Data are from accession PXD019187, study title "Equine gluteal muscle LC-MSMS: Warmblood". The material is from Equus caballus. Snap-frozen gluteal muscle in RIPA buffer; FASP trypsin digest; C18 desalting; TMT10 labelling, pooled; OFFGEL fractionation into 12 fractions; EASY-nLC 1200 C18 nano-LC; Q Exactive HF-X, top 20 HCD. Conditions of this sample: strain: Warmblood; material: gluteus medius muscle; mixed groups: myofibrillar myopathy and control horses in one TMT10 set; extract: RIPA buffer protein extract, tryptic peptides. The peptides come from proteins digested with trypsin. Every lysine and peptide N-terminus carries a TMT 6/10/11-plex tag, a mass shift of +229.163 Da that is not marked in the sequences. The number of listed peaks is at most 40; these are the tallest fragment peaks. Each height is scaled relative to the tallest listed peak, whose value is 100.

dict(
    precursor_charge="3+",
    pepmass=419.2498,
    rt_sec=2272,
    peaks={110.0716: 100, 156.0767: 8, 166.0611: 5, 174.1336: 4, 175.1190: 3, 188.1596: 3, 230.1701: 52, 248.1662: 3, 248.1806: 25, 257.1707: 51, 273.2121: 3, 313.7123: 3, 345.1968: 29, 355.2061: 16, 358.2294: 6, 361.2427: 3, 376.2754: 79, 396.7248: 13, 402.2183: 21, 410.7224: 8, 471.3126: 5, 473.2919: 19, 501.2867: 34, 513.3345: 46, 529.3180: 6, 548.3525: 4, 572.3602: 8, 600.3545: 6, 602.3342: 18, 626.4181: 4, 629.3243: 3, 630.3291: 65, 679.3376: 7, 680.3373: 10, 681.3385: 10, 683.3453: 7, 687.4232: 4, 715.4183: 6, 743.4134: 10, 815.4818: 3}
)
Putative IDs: {"DGVEIHK": "99%"}
Modifications: only the fixed ones
Formula: C50[13C]8H96N12[15N]2O16
Calculated monoisotopic mass: 1254.7338 Da
Error: -4.9 ppm
Explained intensity: 76%
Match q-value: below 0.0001
Source protein: Titin (TTN, A0A5F5PKC5)
Protein positions: 2069-2075
Precursor neutral mass: 1254.728 Da
Annotated peaks: 376.2754 [y1], 513.3345 [y2], 257.1707 [y2^2+], 626.4181 [y3], 313.7123 [y3^2+], 345.1968 [b1], 402.2183 [b2], 501.2867 [b3], 630.3291 [b4], 743.4134 [b5], 473.2919 [a3], 602.3342 [a4], 715.4183 [a5], 110.0716 [immonium H], 230.1701 [whole tag]